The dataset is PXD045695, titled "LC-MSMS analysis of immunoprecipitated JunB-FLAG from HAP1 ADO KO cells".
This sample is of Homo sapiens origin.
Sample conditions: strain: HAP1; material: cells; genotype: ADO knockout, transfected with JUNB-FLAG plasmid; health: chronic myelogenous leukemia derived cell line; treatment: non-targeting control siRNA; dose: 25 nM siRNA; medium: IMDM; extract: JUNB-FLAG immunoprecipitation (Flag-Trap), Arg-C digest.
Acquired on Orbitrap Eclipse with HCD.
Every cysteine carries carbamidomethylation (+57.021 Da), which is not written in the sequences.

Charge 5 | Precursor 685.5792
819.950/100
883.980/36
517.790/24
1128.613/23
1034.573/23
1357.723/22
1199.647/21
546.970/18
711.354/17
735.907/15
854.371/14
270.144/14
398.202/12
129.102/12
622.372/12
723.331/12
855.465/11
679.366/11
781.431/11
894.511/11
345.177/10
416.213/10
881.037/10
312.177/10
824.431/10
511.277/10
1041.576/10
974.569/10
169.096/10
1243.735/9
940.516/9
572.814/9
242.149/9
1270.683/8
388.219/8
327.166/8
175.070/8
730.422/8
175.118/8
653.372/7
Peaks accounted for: 175.118 (y1 +R); 511.277 (y4 +HQA); 711.354 (y6 +AE); 824.431 (y7 +I); 1034.573 (y9 +PL); 517.790 (y9^2); 388.219 (y10^3 +Q); 723.331 (b7); 854.371 (b8 +M); 572.814 (y10-H2O^2)
First choice: KDYTSGAMLTGELKKALIEVLQPLIAEHQAR 0.90
Modified residues: none
Elemental formula: C152H255N41O46S
Error: +0.0 ppm
Bonds covered: 8 of 30
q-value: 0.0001
Source protein: Tryptophan--tRNA ligase, cytoplasmic (WARS1, P23381)
Position in protein: 418-448
Protein's organism: Homo sapiens
Neutral mass: 3422.860 Da
Order not shown by the fragments: K1-A7, L9-L21, P23-L24, A26-E27, H28-A30